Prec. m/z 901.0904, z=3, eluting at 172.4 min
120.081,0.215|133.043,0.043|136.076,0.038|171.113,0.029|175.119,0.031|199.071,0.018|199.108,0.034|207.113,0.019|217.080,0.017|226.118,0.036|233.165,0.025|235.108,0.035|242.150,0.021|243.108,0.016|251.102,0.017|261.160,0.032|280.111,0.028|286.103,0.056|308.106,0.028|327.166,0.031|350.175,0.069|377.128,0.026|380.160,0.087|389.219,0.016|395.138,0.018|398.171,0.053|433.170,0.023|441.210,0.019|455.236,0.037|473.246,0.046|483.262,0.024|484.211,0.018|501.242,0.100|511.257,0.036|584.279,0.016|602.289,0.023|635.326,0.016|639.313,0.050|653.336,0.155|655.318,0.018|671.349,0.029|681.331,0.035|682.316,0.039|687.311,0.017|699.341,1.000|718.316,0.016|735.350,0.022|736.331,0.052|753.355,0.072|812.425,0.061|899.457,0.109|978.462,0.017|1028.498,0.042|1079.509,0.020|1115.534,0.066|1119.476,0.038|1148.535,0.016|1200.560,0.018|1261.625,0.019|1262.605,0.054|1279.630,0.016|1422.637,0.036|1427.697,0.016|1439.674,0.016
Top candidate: YSFLQNPQTSLC(+57.02)FSESIPTPS(+27.99)NR, probability 50%; or YSFLQNPQTSLC(+57.02)FSESIPT(+27.99)PSNR, probability 40%
The doubt is over which residue is modified.
Observed mass: 2700.249 Da
Interpreted peaks (first sequence): [(699.341, "y6"), (120.081, "imm(F)"), (899.457, "y8"), (501.242, "y4"), (380.160, "b3-H2O"), (753.355, "b6"), (350.175, "y6^2"), (1115.534, "y10"), (812.425, "y7"), (1262.605, "y11"), (398.171, "b3"), (736.331, "b6-NH3"), (639.313, "b5"), (133.043, "imm(C(cam))"), (1028.498, "y9"), (682.316, "y6-NH3"), (136.076, "imm(Y)"), (1422.637, "y12"), (226.118, "int. PQ"), (511.257, "b4"), (681.331, "y6-H2O"), (235.108, "int. SF"), (199.108, "int. PT"), (261.160, "int. FL"), (327.166, "int. PQT"), (175.119, "y1"), (171.113, "int. PT-CO"), (280.111, "int. C(+57.02)F-CO"), (308.106, "int. C(+57.02)F"), (377.128, "int. C(+57.02)FS-H2O"), (233.165, "int. FL-CO"), (483.262, "a4"), (602.289, "y5"), (735.350, "b6-H2O"), (242.150, "int. LQ"), (1079.509, "b9"), (441.210, "int. NPQT"), (207.113, "int. SF-CO"), (1261.625, "b11-H2O"), (395.138, "int. C(+57.02)FS"), (199.071, "int. SE-H2O"), (484.211, "y4-NH3"), (217.080, "int. SE"), (251.102, "b2"), (687.311, "int. PQTSLC(+57.02)"), (978.462, "b8"), (584.279, "y5-H2O"), (389.219, "int. FLQ"), (1148.535, "b10-H2O"), (243.108, "int. QN"), (1439.674, "b12"), (1279.630, "b11")]

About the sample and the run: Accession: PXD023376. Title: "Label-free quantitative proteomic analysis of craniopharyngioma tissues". The sample comes from Homo sapiens. Sample conditions: material: tumor tissue; clinical group: adamantinomatous craniopharyngioma. Digest: trypsin. The measurements used Q Exactive Plus as the mass spectrometer and HCD for fragmentation.